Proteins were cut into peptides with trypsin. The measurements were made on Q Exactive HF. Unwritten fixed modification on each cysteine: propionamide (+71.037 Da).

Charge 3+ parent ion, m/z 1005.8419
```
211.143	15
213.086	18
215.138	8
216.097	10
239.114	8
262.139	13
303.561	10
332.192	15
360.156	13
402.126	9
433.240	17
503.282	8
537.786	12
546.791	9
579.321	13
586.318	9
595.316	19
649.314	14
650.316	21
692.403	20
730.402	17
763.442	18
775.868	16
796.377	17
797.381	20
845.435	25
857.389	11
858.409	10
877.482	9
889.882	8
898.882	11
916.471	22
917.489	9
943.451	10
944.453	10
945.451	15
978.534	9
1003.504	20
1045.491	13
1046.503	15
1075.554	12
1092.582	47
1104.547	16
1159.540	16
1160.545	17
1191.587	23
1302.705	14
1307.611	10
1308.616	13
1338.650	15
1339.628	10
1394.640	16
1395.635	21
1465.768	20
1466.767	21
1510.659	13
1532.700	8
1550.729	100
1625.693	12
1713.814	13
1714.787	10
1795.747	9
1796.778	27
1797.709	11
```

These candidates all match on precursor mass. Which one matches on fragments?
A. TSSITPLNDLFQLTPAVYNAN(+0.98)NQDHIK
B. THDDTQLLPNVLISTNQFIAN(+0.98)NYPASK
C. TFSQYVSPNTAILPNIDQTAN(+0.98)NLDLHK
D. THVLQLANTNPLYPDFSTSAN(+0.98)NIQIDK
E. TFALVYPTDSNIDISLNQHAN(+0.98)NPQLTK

D
The counts of b and y ions that match are 0 for A, 1 for B, 0 for C, 24 for D and 2 for E.

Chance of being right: 90%
Not ruled out: THVLQLANTNPLYPDFSTSANN(+0.98)IQIDK, probability 5%
Annotated peaks, taking the likeliest candidate:
- y2, 262.139
- y4, 503.282
- y6, 730.402
- y7, 845.435
- y8, 916.471
- y9, 1003.504
- y10, 1104.547
- y11, 1191.587
- y12, 1338.650
- y14, 1550.729
- y14++, 775.868
- y15, 1713.814
- y15++, 857.389
- b2, 239.114
- b5, 579.321
- b6, 692.403
- b7, 763.442
- b8, 877.482
- b9, 978.534
- b10, 1092.582
- b10++, 546.791
- b11++, 595.316
- b12, 1302.705
- b13, 1465.768
- y14-H2O, 1532.700
- b10-NH3, 1075.554
- b10-H2O++, 537.786
- b11-H2O++, 586.318
- internal-PL, 211.143
- internal-PD, 213.086
- internal-NT, 216.097
- internal-PDF, 360.156
- b13 M+1, 1466.767